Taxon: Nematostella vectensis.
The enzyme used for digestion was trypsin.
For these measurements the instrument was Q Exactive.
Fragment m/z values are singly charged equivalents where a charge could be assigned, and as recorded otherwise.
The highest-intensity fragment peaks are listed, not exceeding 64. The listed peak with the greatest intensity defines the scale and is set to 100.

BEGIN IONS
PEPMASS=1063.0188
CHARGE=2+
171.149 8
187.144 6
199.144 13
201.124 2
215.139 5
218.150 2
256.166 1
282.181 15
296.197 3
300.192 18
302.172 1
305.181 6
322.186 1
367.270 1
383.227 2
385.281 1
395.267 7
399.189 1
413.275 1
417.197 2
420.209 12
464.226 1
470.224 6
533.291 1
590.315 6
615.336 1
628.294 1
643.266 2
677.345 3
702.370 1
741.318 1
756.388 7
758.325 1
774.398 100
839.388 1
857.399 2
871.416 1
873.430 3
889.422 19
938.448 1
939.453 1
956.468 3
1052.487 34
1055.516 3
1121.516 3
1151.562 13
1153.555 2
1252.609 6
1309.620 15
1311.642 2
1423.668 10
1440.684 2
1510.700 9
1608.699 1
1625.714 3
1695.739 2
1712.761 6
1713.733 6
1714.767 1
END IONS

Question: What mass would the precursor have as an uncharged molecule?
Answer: The neutral mass is 2124.023 Da, from (m/z − 1.00728) × 2.

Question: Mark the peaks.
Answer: y2+ (218.150), y3+ (305.181), y4+ (420.209), y5+ (533.291), y6+ (590.315), y7+ (677.345), y8+ (774.398), y9+ (889.422), y10+ (1052.487), y11+ (1151.562), y12+ (1252.609), y13+ (1309.620), y14+ (1423.668), y15+ (1510.700), y16+ (1625.714), y17+ (1712.761), b2+ (199.144), b3+ (300.192), b4+ (413.275), b6+ (615.336), b7+ (702.370), b9+ (873.430), y2-NH3+ (201.124), y8-H2O+ (756.388), y9-H2O+ (871.416), y16-NH3+ (1608.699), y17-NH3+ (1695.739), b3-H2O+ (282.181), b4-H2O+ (395.267), b10-H2O+ (956.468), a2+ (171.149), a4+ (385.281), int. TL-CO (187.144), int. TL (215.139), int. TLS (302.172), int. TLSD (417.197), int. PSGID (470.224)

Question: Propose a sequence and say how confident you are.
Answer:
* VVTLSDSNGTVYDPSGIDSAK, 99%